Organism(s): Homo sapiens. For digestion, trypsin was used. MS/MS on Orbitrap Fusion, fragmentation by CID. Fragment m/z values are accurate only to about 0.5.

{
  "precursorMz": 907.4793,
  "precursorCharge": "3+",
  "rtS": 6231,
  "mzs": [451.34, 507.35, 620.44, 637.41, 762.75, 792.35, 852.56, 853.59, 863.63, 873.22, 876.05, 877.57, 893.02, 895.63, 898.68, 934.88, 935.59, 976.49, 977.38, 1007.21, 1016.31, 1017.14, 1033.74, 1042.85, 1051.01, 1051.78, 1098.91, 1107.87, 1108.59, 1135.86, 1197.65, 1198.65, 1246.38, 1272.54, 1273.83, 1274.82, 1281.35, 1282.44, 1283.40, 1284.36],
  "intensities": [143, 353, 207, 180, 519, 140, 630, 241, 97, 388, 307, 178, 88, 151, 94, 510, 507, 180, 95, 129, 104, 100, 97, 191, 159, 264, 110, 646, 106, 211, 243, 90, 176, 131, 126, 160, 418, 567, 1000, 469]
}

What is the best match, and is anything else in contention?
(tmtpro)-SDLPGSDK(tmtpro)DTEDGSAWK(tmtpro)
Posterior probability: 99%
Other contenders: none in contention

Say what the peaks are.
y15++ 1107.87
y5 852.56
b9++ 762.75
b12++ 934.88
y10++ 873.22
b2 507.35
y8 1197.65
y5 13C 853.59
b16++ 1135.86
b3 620.44
b15++ 1042.85
y2 637.41
b7 976.49
b11++ 877.57
y14++ 1051.01
y1 451.34
b14++ 1007.21
b15-H2O++ 1033.74
b7 13C 977.38
y8 13C 1198.65

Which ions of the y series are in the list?
y1, y2, y5, y8, y10, y14 and y15.

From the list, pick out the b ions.
b2, b3, b7, b9, b11, b12, b14, b15 and b16.

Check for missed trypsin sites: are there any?
The sequence shows 1: after K8.